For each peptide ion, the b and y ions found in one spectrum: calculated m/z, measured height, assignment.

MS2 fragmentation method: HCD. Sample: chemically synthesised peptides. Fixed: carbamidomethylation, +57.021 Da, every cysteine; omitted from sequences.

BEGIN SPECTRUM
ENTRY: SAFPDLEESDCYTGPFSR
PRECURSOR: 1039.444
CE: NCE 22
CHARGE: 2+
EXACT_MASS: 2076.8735
* 175.119 | 1.0 (y1)
* 262.151 | 2.0 (y2)
* 306.145 | 4.0 (b3)
* 506.272 | 4.0 (y4)
* 518.225 | 1.0 (b5)
* 563.294 | 9.0 (y5)
* 631.309 | 5.0 (b6)
* 664.341 | 7.0 (y6)
* 760.351 | 4.0 (b7)
* 827.405 | 3.0 (y7)
* 886.875 | 100.0 (y15 2+)
* 889.394 | 3.0 (b8)
* 960.409 | 35.0 (y16 2+)
* 976.426 | 1.0 (b9)
* 987.435 | 4.0 (y8)
* 1091.453 | 2.0 (b10)
* 1102.462 | 4.0 (y9)
* 1189.494 | 9.0 (y10)
* 1251.483 | 1.0 (b11)
* 1318.537 | 9.0 (y11)
* 1414.547 | 2.0 (b12)
* 1447.579 | 9.0 (y12)
* 1515.594 | 3.0 (b13)
* 1560.663 | 3.0 (y13)
* 1572.616 | 1.0 (b14)
* 1675.690 | 1.0 (y14)
* 1772.743 | 7.0 (y15)
END SPECTRUM

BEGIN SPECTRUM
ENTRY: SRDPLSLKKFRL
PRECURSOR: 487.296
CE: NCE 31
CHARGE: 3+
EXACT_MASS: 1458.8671
* 282.187 | 8.0 (y4 2+)
* 328.672 | 8.0 (b6 2+)
* 346.234 | 33.0 (y5 2+)
* 359.167 | 82.0 (b3)
* 402.776 | 15.0 (y6 2+)
* 435.271 | 43.0 (y3)
* 446.292 | 22.0 (y7 2+)
* 456.220 | 25.0 (b4)
* 551.361 | 72.0 (y9 2+)
* 563.366 | 100.0 (y4)
* 569.304 | 34.0 (b5)
* 608.874 | 13.0 (y10 2+)
* 656.336 | 47.0 (b6)
* 691.461 | 51.0 (y5)
* 769.420 | 48.0 (b7)
* 804.545 | 11.0 (y6)
* 891.577 | 15.0 (y7)
* 897.515 | 16.0 (b8)
END SPECTRUM

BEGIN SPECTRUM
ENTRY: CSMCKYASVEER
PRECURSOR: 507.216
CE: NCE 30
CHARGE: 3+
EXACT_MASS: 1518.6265
* 175.119 | 28.0 (y1)
* 248.070 | 16.0 (b2)
* 266.640 | 2.0 (y4 2+)
* 304.162 | 35.0 (y2)
* 379.110 | 13.0 (b3)
* 433.204 | 42.0 (y3)
* 491.254 | 4.0 (y8 2+)
* 532.273 | 34.0 (y4)
* 539.141 | 10.0 (b4)
* 571.269 | 18.0 (y9 2+)
* 619.305 | 100.0 (y5)
* 636.789 | 18.0 (y10 2+)
* 667.236 | 4.0 (b5)
* 680.305 | 18.0 (y11 2+)
* 690.342 | 73.0 (y6)
* 853.405 | 38.0 (y7)
* 901.336 | 3.0 (b7)
* 981.500 | 4.0 (y8)
* 988.369 | 4.0 (b8)
END SPECTRUM

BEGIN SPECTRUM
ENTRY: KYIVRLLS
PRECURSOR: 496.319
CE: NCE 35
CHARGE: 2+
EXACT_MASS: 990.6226
* 106.050 | 29.5 (y1)
* 219.134 | 3.3 (y2)
* 292.166 | 11.5 (b2)
* 330.713 | 3.3 (b5 2+)
* 387.255 | 6.6 (b6 2+)
* 405.250 | 4.9 (b3)
* 443.797 | 8.2 (b7 2+)
* 488.319 | 18.0 (y4)
* 587.388 | 36.1 (y5)
* 700.472 | 96.7 (y6)
* 863.535 | 100.0 (y7)
END SPECTRUM

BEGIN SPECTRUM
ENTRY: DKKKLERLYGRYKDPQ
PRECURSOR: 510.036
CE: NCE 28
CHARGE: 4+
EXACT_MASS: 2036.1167
* 147.076 | 19.0 (y1)
* 244.129 | 32.0 (y2)
* 359.156 | 1.0 (y3)
* 372.224 | 1.0 (b3)
* 432.567 | 2.0 (y10 3+)
* 463.277 | 2.0 (b11 3+)
* 513.276 | 3.0 (y12 3+)
* 517.632 | 1.0 (b12 3+)
* 555.974 | 18.0 (y13 3+)
* 560.330 | 10.0 (b13 3+)
* 598.672 | 100.0 (y14 3+)
* 631.023 | 12.0 (b15 3+)
* 775.944 | 5.0 (b12 2+)
* 833.457 | 2.0 (y13 2+)
END SPECTRUM

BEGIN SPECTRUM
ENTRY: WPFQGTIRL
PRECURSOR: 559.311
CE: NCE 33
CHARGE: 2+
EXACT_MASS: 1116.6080
* 132.102 | 5.0 (y1)
* 284.139 | 5.0 (b2)
* 288.203 | 4.0 (y2)
* 401.287 | 4.0 (y3)
* 417.745 | 2.0 (y7 2+)
* 431.208 | 8.0 (b3)
* 466.272 | 39.0 (y8 2+)
* 502.335 | 4.0 (y4)
* 687.415 | 75.0 (y6)
* 834.483 | 66.0 (y7)
* 931.536 | 100.0 (y8)
END SPECTRUM

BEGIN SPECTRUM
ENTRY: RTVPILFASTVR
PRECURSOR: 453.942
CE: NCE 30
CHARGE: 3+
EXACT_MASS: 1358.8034
* 175.119 | 9.0 (y1)
* 227.642 | 11.0 (b4 2+)
* 258.156 | 1.0 (b2)
* 274.187 | 3.0 (y2)
* 340.690 | 3.0 (y6 2+)
* 340.726 | 2.0 (b6 2+)
* 357.224 | 47.0 (b3)
* 375.235 | 8.0 (y3)
* 454.277 | 6.0 (b4)
* 462.267 | 53.0 (y4)
* 533.304 | 71.0 (y5)
* 567.361 | 100.0 (b5)
* 680.373 | 49.0 (y6)
* 680.445 | 43.0 (b6)
* 793.457 | 19.0 (y7)
* 827.514 | 7.0 (b7)
END SPECTRUM

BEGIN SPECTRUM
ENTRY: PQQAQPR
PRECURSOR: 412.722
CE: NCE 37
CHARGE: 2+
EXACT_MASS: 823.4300
* 175.119 | 23.0 (y1)
* 226.119 | 58.0 (b2)
* 272.172 | 27.0 (y2)
* 471.267 | 35.0 (y4)
* 599.326 | 85.0 (y5)
* 727.385 | 100.0 (y6)
END SPECTRUM

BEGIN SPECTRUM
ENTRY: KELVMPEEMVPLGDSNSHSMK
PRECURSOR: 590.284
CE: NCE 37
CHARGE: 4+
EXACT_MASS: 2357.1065
* 147.113 | 18.0 (y1)
* 258.145 | 17.0 (b2)
* 278.153 | 7.0 (y2)
* 365.185 | 19.0 (y3)
* 371.229 | 7.0 (b3)
* 391.517 | 21.0 (y11 3+)
* 395.679 | 7.0 (y7 2+)
* 414.220 | 2.0 (b7 2+)
* 453.193 | 2.0 (y8 2+)
* 470.297 | 31.0 (b4)
* 478.742 | 3.0 (b8 2+)
* 481.703 | 23.0 (y9 2+)
* 502.244 | 17.0 (y4)
* 538.245 | 21.0 (y10 2+)
* 586.772 | 82.0 (y11 2+)
* 589.276 | 14.0 (y5)
* 601.338 | 71.0 (b5)
* 636.306 | 8.0 (y12 2+)
* 703.319 | 7.0 (y6)
* 790.351 | 31.0 (y7)
* 827.433 | 17.0 (b7)
* 905.378 | 14.0 (y8)
* 956.476 | 57.0 (b8)
* 962.400 | 100.0 (y9)
* 1075.484 | 42.0 (y10)
* 1087.516 | 33.0 (b9)
* 1172.536 | 28.0 (y11)
* 1186.585 | 3.0 (b10)
END SPECTRUM

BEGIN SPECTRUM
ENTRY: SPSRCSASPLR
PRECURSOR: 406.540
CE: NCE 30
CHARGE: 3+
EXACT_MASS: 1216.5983
* 175.119 | 23.0 (y1)
* 185.092 | 8.0 (b2)
* 193.132 | 14.0 (y3 2+)
* 236.648 | 3.0 (y4 2+)
* 288.203 | 6.0 (y2)
* 294.632 | 6.0 (b5 2+)
* 338.148 | 3.0 (b6 2+)
* 373.666 | 9.0 (b7 2+)
* 385.256 | 44.0 (y3)
* 472.288 | 36.0 (y4)
* 473.748 | 5.0 (y8 2+)
* 517.264 | 100.0 (y9 2+)
* 522.251 | 3.0 (b10 2+)
* 543.325 | 10.0 (y5)
* 565.790 | 46.0 (y10 2+)
* 588.256 | 3.0 (b5)
* 630.357 | 5.0 (y6)
* 675.288 | 4.0 (b6)
* 746.325 | 7.0 (b7)
* 790.388 | 4.0 (y7)
END SPECTRUM

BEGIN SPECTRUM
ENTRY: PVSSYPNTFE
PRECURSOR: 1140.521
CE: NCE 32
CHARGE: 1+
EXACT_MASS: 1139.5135
* 197.128 | 18.0 (b2)
* 284.160 | 22.0 (b3)
* 295.129 | 14.0 (y2)
* 371.193 | 13.0 (b4)
* 534.256 | 9.0 (b5)
* 607.272 | 100.0 (y5)
* 770.336 | 13.0 (y6)
END SPECTRUM